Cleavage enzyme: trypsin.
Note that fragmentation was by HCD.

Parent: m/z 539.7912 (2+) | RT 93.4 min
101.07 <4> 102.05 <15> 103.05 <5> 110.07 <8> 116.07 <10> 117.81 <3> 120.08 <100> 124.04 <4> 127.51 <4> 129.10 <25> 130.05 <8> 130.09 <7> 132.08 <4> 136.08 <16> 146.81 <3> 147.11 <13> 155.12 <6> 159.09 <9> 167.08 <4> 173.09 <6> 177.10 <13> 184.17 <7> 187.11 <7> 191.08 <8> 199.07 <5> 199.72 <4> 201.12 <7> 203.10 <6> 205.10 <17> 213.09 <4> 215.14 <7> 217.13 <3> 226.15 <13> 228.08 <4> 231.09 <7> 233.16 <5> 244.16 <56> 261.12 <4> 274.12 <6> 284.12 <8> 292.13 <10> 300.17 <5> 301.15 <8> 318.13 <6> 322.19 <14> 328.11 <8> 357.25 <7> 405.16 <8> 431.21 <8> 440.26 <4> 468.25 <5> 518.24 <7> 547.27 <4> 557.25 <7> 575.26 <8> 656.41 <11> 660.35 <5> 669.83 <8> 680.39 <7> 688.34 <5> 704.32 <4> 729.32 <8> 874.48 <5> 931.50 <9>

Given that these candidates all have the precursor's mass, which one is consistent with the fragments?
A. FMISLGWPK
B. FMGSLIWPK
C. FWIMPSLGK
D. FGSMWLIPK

It's D: FGSMWLIPK. How many b and y ions does each candidate match? 3 for A, 4 for B, 2 for C and 8 for D.

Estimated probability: 99%
Peak annotations:
* 147.11 = y1
* 244.16 = y2
* 357.25 = y3
* 656.41 = y5
* 874.48 = y7
* 931.50 = y8
* 205.10 = b2
* 292.13 = b3
* 129.10 = y1-H2O
* 130.09 = y1-NH3
* 226.15 = y2-H2O
* 274.12 = b3-H2O
* 405.16 = b4-H2O
* 704.32 = b6-H2O
* 177.10 = a2
* 300.17 = internal WL
* 318.13 = internal MW
* 431.21 = internal MWL
* 518.24 = internal SMWL
* 120.08 = F immonium
* 159.09 = W immonium